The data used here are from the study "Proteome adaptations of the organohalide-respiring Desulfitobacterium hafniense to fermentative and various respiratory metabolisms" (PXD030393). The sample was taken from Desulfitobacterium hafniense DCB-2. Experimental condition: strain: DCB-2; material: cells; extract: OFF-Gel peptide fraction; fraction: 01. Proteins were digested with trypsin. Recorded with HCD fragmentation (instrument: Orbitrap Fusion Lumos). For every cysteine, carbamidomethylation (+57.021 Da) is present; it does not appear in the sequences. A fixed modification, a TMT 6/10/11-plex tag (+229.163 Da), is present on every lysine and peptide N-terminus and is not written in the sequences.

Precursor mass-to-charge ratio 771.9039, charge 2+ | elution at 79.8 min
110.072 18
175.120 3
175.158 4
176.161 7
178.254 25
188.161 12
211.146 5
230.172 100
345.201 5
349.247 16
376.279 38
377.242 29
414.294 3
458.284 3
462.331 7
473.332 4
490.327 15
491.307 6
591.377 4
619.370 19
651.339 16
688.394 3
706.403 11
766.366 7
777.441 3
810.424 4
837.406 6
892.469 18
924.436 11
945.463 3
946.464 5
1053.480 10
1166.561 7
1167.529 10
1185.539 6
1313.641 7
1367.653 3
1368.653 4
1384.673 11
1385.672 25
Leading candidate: FLESADCDK
How sure: 99%
Mods: only the fixed ones
Elemental formula: C61[13C]8H109N13[15N]2O22S
Monoisotopic mass: 1541.7801 Da
Share of listed intensity explained: 68%
Bond coverage: 8 of 8
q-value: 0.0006
From protein: ATP-dependent Clp protease proteolytic subunit 1 (clpP1, Q250C6)
Position in protein: 51-59
Species: Desulfitobacterium hafniense
Observed mass: 1541.793 Da
Termini: one end was not made by the enzyme
Peak labels: 230.17 is whole tag, 349.25 is a1, 376.28 is y1, 377.24 is b1, 462.33 is a2, 490.33 is b2, 491.31 is y2, 591.38 is a3, 619.37 is b3, 651.34 is y3, 688.39 is b4-H2O, 706.40 is b4, 766.37 is y4, 777.44 is b5, 837.41 is y5, 892.47 is b6, 924.44 is y6, 1053.48 is y7, 1166.56 is y8, 1167.53 is b8